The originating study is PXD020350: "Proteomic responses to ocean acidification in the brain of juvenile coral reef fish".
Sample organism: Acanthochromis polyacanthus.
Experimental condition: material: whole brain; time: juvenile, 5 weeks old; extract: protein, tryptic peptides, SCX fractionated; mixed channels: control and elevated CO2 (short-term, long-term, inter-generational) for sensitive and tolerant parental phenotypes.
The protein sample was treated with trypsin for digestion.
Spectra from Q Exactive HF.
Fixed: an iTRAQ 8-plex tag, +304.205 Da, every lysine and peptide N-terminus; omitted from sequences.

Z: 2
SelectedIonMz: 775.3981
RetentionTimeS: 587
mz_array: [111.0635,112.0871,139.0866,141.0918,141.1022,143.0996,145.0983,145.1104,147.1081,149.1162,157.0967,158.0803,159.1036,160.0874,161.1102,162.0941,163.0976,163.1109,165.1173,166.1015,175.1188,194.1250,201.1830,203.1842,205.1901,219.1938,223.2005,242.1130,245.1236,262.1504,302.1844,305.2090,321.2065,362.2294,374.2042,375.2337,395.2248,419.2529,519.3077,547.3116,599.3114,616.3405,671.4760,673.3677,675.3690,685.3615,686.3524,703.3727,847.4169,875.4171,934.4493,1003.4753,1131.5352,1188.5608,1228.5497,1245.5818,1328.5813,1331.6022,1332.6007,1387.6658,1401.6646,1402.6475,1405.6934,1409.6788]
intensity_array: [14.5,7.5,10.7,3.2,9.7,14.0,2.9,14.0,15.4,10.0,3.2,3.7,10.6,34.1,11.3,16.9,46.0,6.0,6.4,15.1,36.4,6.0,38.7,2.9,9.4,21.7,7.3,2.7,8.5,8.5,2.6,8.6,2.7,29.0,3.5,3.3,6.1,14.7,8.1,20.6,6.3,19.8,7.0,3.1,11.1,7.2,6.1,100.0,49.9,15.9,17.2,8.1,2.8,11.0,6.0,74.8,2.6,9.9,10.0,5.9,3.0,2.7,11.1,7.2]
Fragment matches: 175.1188 [y1 +R] | 262.1504 [y2 +S] | 375.2337 [y3 +L] | 616.3405 [y6 +PGS] | 703.3727 [y7 +S] | 875.4171 [y9 +GD] | 1003.4753 [y10 +Q] | 1131.5352 [y11 +Q] | 1188.5608 [y12 +G] | 362.2294 [b1 +G] | 419.2529 [b2 +G] | 547.3116 [b3 +Q] | 675.3690 [b4 +Q] | 847.4169 [b6 +GD] | 934.4493 [b7 +S] | 245.1236 [y2-NH3] | 599.3114 [y6-NH3] | 685.3615 [y7-H2O] | 242.1130 [int SPG] | 112.0871 [imm. R-NH3] | 305.2090 [tag ion]
Top hit: GGQQGDSPGSLSR
Confidence: near certain
Calculated monoisotopic mass: 1548.7799 Da | Error: +1.1 ppm | Share of listed intensity explained: 43% | Bonds covered: 9 of 12 | Protein: WD repeat domain 47a (A0A3Q1GVJ3) | Protein's organism: Acanthochromis polyacanthus | Order not fixed by the main ion series: G5-D6, P8-S10